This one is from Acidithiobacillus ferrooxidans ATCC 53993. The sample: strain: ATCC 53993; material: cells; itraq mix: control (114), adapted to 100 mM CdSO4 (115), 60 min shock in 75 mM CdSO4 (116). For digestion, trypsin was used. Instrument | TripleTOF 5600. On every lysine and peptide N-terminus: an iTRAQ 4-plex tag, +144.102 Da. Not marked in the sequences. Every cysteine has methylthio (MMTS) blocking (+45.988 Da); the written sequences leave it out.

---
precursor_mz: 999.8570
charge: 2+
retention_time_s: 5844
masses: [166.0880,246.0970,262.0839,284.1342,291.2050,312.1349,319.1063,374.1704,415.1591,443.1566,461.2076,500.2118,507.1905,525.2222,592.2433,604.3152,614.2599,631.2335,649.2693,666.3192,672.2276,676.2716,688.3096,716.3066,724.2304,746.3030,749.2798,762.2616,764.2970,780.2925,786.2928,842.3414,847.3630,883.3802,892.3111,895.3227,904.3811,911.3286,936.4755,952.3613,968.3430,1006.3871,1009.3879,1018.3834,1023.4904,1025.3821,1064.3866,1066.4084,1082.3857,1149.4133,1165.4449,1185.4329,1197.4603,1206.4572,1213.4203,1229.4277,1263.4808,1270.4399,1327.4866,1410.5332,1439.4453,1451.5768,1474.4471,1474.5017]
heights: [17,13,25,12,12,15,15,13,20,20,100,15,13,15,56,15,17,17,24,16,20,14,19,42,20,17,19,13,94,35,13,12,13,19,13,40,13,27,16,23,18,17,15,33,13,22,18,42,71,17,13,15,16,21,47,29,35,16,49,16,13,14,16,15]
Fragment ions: y1+ +F = 166.0880 | y6+ = 525.2222 | y9+ +GGM(ox) = 786.2928 | b4+ = 461.2076 | b5+ +M = 592.2433 | b6+ +G = 649.2693 | b7+ +D = 764.2970 | b8+ +M(ox) = 911.3286 | b9+ +G = 968.3430 | b10+ +G = 1025.3821 | b11+ +G = 1082.3857 | b12+ +M = 1213.4203 | b13+ +G = 1270.4399 | b14+ +G = 1327.4866 | b15+ +M(ox) = 1474.5017 | b7-H2O+ = 746.3030 | b11-H2O+ = 1064.3866 | b13-CH4SO+ = 1206.4572 | b14-CH4SO+ = 1263.4808 | a12+ = 1185.4329 | internal-M(ox)GG = 262.0839 | internal-M(ox)GGG = 319.1063
Rank 1: SGGDMGDM(ox)GGGMGGM(ox)GGMGGF
Confidence: 0.70
Competing matches: SGGDMGDM(ox)GGGMGGMGGM(ox)GGF - 0.10; SGGDMGDM(ox)GGGM(ox)GGMGGMGGF - 0.05; SGGDMGDMGGGM(ox)GGM(ox)GGMGGF - 0.05
These differ only in where the modification sits.
Protein: Chaperonin GroEL (groEL, B5EN19) | Protein positions: 531-551 | Organism: Acidithiobacillus ferrooxidans | Precursor neutral mass: 1997.699 Da